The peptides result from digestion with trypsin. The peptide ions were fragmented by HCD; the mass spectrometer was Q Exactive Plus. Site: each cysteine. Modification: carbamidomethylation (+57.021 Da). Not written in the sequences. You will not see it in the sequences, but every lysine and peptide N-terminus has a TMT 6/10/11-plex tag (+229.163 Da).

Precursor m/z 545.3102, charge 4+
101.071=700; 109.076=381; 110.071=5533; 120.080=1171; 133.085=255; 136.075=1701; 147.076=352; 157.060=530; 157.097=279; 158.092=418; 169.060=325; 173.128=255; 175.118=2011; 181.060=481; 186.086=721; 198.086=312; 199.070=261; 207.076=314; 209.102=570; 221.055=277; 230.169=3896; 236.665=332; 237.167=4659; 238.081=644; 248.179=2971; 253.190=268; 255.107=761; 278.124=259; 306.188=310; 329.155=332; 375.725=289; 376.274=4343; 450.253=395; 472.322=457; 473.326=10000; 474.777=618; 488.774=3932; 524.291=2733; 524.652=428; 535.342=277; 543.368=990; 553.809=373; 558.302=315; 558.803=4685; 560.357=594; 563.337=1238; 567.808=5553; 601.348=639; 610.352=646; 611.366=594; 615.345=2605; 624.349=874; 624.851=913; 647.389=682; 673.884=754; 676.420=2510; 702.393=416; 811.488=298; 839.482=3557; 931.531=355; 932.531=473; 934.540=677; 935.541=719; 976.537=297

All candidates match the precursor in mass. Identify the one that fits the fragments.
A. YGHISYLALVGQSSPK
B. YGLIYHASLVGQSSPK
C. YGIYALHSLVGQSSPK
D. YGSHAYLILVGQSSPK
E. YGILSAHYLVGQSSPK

Candidate B, YGLIYHASLVGQSSPK. Matches (b and y ions) = 11 for A, 17 for B, 13 for C, 11 for D and 13 for E.

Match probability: 99%
Peak annotations: 473.326 -> y2, 567.808 -> b8^2, 110.071 -> immonium H, 558.803 -> b8-H2O^2, 237.167 -> y2^2, 376.274 -> y1, 488.774 -> b6^2, 230.169 -> cleaved tag, 839.482 -> b5, 524.291 -> b7^2, 615.345 -> b9-H2O^2, 676.420 -> b4, 136.075 -> immonium Y, 563.337 -> b3, 624.851 -> b9^2 isotope, 624.349 -> b9^2, 673.884 -> b10^2, 186.086 -> int. GQ, 101.071 -> immonium Q, 647.389 -> y4, 560.357 -> y3, 209.102 -> int. HA, 158.092 -> int. GQ-CO, 702.393 -> b11^2, 450.253 -> b2, 931.531 -> y7, 811.488 -> a5, 976.537 -> b6, 157.097 -> int. VG, 535.342 -> a3